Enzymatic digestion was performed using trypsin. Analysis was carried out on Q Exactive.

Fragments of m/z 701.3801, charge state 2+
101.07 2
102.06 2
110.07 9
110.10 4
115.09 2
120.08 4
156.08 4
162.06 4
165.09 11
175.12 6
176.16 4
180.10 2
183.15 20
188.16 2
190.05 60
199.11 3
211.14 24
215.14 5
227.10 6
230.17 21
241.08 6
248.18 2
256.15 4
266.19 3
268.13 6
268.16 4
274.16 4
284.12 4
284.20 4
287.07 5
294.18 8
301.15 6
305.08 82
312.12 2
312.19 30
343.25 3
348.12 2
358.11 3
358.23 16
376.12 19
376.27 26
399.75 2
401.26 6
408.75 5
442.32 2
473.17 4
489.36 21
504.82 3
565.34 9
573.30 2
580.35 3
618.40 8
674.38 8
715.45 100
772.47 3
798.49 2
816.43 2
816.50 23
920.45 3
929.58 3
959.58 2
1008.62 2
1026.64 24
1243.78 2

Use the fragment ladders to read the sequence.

The neutral mass of the precursor (m/z 701.3801, 2+) is 1400.746 Da.

Here is the y series, read from the C-terminus and starting from water plus a proton (19.018):
y1 376.27: +357.25 = K(+229.16)
y2 489.36: +113.09 = L/I
y3 618.40: +129.04 = E
y4 715.45: +97.05 = P
y5 816.50: +101.05 = T
y6 929.58: +113.08 = L/I
y7 1026.64: +97.06 = P
Interval from the last y ion to the full peptide (MH+): 375.11 = an unread stretch

Here is the b series, read from the N-terminus and starting from a proton (1.007):
b1 190.05: +189.04 = M(+15.99) with the terminal +42.01
b2 305.08: +115.03 = D
b3 376.12: +71.04 = A
b4 473.17: +97.05 = P

The matched peptide reads [+42.0106]-M[+15.9949]DAPLTPELK[+229.1629] and has a calculated mass of 1400.742 Da. The steps do not tell L from I, so the letters chosen there are not shown by the ladders.

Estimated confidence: confident
Peak labels:
| m/z | ion |
|---|---|
| 376.27 | y1 +K[+229.1629] |
| 489.36 | y2 +L |
| 618.40 | y3 +E |
| 715.45 | y4 +P |
| 816.50 | y5 +T |
| 408.75 | y5²⁺ |
| 929.58 | y6 +L |
| 1026.64 | y7 +P |
| 190.05 | b1 +[+42.0106]-M[+15.9949] |
| 305.08 | b2 +D |
| 376.12 | b3 +A |
| 473.17 | b4 +P |
| 798.49 | y5-H2O |
| 399.75 | y5-H2O²⁺ |
| 1008.62 | y7-H2O |
| 504.82 | y7-H2O²⁺ |
| 241.08 | b2-CH4SO |
| 287.07 | b2-H2O |
| 312.12 | b3-CH4SO |
| 358.11 | b3-H2O |
| 162.06 | a1 |
| 348.12 | a3 |
| 183.15 | internal PL-CO |
| 199.11 | internal TP |
| 211.14 | internal PL |
| 215.14 | internal LT |
| 227.10 | internal PE |
| 284.12 | internal DAP |
| 294.18 | internal PLT-H2O |
| 312.19 | internal PLT |
| 102.06 | imm E |
| 230.17 | tag ion |